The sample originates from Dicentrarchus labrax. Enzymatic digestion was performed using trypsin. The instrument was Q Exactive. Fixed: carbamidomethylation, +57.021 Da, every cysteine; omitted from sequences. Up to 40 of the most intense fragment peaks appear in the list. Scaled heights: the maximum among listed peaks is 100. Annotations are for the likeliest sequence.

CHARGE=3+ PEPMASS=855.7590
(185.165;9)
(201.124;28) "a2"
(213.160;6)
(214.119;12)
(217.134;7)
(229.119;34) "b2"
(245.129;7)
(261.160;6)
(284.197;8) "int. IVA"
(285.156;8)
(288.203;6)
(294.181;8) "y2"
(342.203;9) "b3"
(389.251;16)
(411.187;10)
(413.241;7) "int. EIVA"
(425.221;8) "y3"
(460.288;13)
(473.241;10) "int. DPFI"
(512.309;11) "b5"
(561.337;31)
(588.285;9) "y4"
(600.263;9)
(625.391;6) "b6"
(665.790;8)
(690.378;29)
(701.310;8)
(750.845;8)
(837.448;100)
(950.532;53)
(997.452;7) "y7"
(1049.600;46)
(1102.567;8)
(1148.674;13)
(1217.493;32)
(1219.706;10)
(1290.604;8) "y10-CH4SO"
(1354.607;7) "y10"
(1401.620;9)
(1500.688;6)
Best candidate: VEIVAINDPFIDLEYM[Oxidation]VYMFK (strong)
Modifications: oxidation on M16 | Mass error: -1.2 ppm | Share of listed intensity explained: 26% | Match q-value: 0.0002 | Precursor neutral mass: 2564.255 Da | Residues the ladder does not order: V1-E2, V4-A5, N7-I11, D12-E14, Y15-V17, F20-K21